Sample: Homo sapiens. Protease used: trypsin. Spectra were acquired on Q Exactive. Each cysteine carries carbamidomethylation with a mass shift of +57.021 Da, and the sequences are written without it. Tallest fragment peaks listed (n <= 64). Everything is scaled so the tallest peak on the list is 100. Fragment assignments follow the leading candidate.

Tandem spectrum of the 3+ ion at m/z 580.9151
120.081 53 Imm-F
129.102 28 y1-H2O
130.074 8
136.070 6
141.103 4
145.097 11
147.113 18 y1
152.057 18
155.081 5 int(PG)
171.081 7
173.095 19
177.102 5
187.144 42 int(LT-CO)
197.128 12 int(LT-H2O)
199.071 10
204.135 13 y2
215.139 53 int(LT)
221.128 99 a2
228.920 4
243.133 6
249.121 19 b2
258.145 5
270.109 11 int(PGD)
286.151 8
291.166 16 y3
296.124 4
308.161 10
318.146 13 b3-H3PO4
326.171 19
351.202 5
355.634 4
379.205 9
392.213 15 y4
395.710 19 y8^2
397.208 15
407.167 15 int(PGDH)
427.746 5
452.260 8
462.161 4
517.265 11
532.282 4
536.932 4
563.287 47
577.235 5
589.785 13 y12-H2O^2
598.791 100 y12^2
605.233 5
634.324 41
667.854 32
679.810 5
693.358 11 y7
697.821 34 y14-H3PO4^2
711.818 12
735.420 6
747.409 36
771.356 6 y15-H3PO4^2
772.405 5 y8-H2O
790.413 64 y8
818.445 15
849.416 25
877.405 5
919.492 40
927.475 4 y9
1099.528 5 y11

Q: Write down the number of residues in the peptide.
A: It contains 16 residues.

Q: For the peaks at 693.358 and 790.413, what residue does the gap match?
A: The two peaks differ by 97.055; this matches proline (P), residue mass 97.053.

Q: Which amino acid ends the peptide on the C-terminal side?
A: Residue: lysine (K).

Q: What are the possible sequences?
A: TFS[Phospho]EPGDHPGMLTSGK 99%

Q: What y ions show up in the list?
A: y1, y2, y3, y4, y7, y8, y9, y11 and y12.

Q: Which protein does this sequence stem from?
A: Uridine-cytidine kinase 1 (UCK1, Q9HA47), residues 251 to 266.

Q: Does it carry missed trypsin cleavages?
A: No, none.

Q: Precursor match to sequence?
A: The m/z calculates to 580.9148, so the error is +0.5 ppm.